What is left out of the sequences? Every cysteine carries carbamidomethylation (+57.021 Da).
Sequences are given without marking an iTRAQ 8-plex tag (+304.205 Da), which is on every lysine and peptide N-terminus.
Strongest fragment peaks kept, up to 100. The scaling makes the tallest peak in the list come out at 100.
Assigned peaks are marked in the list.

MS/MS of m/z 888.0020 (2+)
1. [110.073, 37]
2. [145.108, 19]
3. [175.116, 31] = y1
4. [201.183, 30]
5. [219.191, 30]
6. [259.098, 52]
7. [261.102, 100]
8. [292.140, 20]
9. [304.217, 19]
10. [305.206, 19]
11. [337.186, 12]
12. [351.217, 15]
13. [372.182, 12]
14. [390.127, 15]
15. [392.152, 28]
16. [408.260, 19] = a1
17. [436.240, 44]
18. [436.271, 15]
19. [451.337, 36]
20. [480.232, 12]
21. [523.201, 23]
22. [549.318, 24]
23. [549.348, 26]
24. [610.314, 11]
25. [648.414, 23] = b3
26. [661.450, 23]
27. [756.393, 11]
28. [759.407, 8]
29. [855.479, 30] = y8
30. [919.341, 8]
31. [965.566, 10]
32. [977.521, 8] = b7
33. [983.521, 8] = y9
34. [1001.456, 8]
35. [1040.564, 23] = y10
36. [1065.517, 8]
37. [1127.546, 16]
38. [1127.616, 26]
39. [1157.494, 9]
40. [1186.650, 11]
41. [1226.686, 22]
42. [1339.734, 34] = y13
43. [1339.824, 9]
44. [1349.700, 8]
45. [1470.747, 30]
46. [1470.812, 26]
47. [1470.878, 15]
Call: MLVSGQGPLVENAR [almost certain, 99%]
Formula: C69[13C]7H131N22[15N]O23S | Theoretical neutral mass: 1773.9714 Da | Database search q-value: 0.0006 | Species: Rattus norvegicus | Observed mass: 1773.989 Da

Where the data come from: Origin (species): Rattus norvegicus. Whole brains (3 pooled per tube) lysed in SDS buffer, reduced, alkylated, trypsin digested, iTRAQ 8-plex labelled, high-pH reversed-phase fractionated into 12 fractions, nano-LC C18 with data-dependent acquisition on a TripleTOF 5600. The digest was prepared with trypsin. What were the spectra measured on? TripleTOF 5600.